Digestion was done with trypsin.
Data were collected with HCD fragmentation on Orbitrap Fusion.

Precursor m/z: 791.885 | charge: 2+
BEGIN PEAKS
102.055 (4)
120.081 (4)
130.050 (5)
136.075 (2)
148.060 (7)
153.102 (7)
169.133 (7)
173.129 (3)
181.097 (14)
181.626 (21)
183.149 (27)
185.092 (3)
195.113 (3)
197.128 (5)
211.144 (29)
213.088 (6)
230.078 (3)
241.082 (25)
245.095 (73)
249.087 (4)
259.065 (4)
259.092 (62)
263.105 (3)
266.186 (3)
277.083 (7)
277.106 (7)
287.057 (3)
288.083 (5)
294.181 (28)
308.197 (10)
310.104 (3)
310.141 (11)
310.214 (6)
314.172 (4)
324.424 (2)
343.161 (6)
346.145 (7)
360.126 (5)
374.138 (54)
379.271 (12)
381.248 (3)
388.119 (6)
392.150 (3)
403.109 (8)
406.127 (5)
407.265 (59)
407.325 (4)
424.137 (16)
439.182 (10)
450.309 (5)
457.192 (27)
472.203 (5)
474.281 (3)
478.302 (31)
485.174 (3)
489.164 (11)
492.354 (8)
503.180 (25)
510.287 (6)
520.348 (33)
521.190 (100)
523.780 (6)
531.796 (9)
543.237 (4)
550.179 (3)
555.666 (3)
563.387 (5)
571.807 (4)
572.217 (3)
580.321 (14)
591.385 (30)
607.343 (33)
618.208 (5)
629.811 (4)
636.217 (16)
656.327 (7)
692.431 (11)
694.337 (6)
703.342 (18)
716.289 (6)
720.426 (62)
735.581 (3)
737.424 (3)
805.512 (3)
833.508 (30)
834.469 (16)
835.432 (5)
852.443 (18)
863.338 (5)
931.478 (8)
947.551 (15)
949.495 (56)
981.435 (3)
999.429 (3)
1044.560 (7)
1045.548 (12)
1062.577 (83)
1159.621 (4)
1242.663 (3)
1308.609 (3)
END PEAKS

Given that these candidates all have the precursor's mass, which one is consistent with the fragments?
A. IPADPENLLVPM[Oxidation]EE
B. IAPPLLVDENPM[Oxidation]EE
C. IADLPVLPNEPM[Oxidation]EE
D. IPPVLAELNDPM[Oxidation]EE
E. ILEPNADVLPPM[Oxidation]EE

Select D (IPPVLAELNDPM[Oxidation]EE).

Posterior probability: 0.98
Interpreted peaks: immonium E = 102.055 | y1-H2O = 130.050 | y1 = 148.060 | int. PV-CO = 169.133 | a2 = 183.149 | int. DP-CO = 185.092 | int. PP = 195.113 | int. PV = 197.128 | b2 = 211.144 | int. DP = 213.088 | int. ND = 230.078 | int. PM[Oxidation] = 245.095 | int. M[Oxidation]E-CO = 249.087 | y2-H2O = 259.092 | int. M[Oxidation]E = 277.083 | y2 = 277.106 | int. PPV = 294.181 | b3 = 308.197 | int. PVL = 310.214 | int. LAE = 314.172 | int. LND = 343.161 | int. PM[Oxidation]E = 374.138 | a4 = 379.271 | int. PVLA = 381.248 | y3-H2O = 406.127 | b4 = 407.265 | y3 = 424.137 | y4-CH4SO = 457.192 | int. ELND = 472.203 | int. PPVLA = 478.302 | int. DPM[Oxidation]E = 489.164 | a5 = 492.354 | y4-H2O = 503.180 | b5 = 520.348 | y4 = 521.190 | a6 = 563.387 | y5-CH4SO = 572.217 | b6 = 591.385 | int. PPVLAE = 607.343 | y5-H2O = 618.208 | y5 = 636.217 | a7 = 692.431 | b7 = 720.426 | a8 = 805.512 | b8 = 833.508 | y7 = 863.338 | b9 = 947.551 | y9-CH4SO = 999.429 | b10-H2O = 1044.560 | b10-NH3 = 1045.548 | b10 = 1062.577 | b11 = 1159.621 | b12-CH4SO = 1242.663